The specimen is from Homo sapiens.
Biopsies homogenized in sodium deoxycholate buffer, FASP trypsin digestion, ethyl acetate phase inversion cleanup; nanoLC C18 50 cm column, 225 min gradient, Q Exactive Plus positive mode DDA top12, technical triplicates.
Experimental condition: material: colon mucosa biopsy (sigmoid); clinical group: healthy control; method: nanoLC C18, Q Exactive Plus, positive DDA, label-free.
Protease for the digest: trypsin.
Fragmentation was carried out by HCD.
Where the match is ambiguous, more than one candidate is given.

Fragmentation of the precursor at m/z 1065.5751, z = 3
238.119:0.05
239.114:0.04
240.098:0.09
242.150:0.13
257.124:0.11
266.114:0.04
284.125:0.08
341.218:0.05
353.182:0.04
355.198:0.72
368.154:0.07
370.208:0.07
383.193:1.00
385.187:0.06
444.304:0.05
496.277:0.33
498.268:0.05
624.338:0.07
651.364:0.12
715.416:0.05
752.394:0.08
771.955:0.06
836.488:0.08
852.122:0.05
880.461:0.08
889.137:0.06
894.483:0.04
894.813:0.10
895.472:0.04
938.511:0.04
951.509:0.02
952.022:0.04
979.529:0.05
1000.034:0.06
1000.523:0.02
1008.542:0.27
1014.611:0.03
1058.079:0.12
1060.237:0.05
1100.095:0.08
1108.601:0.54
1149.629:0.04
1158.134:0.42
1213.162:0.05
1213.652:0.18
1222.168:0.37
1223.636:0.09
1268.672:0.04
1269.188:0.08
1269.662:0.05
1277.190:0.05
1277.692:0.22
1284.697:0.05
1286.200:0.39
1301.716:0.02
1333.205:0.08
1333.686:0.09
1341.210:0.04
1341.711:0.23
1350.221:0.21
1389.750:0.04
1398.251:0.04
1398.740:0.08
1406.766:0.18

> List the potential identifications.
[Gln->pyro-Glu]-QTAVLQQQVTVNTEELKGTEVQLTELRR 99%

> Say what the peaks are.
242.150 internal LQ, 257.124 internal QQ, 266.114 b3-H2O, 284.125 b3, 341.218 internal VLQ, 355.198 a4, 370.208 internal LQQ, 383.193 b4, 385.187 internal QQQ, 444.304 y3, 496.277 b5, 498.268 internal LQQQ, 624.338 b6, 651.364 y11^2, 715.416 y12^2, 752.394 b7, 771.955 y13^2, 836.488 y14^2, 880.461 b8, 938.511 b17-H2O^2, 951.509 y16^2, 979.529 b9, 1000.034 y17-NH3^2, 1008.542 y17^2, 1014.611 y8, 1058.079 y18^2, 1100.095 y19-NH3^2, 1108.601 y19^2, 1149.629 y20-NH3^2, 1158.134 y20^2, 1213.162 y21-H2O^2, 1213.652 y21-NH3^2, 1222.168 y21^2, 1277.190 y22-H2O^2, 1277.692 y22-NH3^2, 1284.697 y11-NH3, 1286.200 y22^2, 1301.716 y11, 1341.210 y23-H2O^2, 1341.711 y23-NH3^2, 1350.221 y23^2, 1398.251 y24-NH3^2, 1406.766 y24^2